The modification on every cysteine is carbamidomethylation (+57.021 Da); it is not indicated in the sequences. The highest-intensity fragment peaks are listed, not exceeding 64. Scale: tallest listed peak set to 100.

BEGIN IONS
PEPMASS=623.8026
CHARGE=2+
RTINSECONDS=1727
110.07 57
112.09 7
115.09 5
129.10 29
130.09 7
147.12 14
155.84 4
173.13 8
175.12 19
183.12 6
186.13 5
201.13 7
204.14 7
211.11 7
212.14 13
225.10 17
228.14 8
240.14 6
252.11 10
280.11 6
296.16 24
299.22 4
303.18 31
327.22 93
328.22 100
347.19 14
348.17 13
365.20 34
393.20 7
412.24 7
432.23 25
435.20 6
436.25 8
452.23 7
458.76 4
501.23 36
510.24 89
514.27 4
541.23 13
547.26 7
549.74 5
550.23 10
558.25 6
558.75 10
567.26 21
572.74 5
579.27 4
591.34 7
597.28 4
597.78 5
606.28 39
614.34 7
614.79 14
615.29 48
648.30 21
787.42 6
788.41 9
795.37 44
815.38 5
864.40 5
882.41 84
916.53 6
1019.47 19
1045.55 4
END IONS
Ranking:
1. LNHSFTDEQR - almost certain
Modified residues: none | Theoretical neutral mass: 1245.5738 Da | Error: +13.5 ppm | Bonds covered: 9 of 9 | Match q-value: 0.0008 | Taxon: Brochothrix thermosphacta | Termini: one end was not made by the enzyme | Residues the ladder does not order: none
Fragment annotation: immonium H 110.07, immonium R-17 112.09, y1 175.12, b2-17 211.11, HS internal 225.10, b2 228.14, NH internal 252.11, y2 303.18, b3-18 347.19, b3-17 348.17, b3 365.20, y3 432.23, b4 452.23, y8-18^2+ 501.23, y8^2+ 510.24, y4 547.26, y9-18^2+ 558.25, y9-17^2+ 558.75, y9^2+ 567.26, parent-18^2+ 614.79, parent-17^2+ 615.29, y5 648.30, y6 795.37, b7 815.38, y7-18 864.40, y7 882.41, y8 1019.47

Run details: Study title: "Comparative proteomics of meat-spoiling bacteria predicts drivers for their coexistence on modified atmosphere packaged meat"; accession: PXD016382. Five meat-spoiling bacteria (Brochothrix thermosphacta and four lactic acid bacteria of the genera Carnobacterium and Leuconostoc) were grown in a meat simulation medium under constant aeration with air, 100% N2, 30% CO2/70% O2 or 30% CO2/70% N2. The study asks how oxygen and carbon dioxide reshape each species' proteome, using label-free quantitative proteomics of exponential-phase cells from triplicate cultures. Experimental condition: material: bacterial cells; medium: meat simulation medium; time: exponential growth phase. Peptides were produced with trypsin as the protease. The instrument was Q Exactive HF-X, and the fragmentation method was HCD.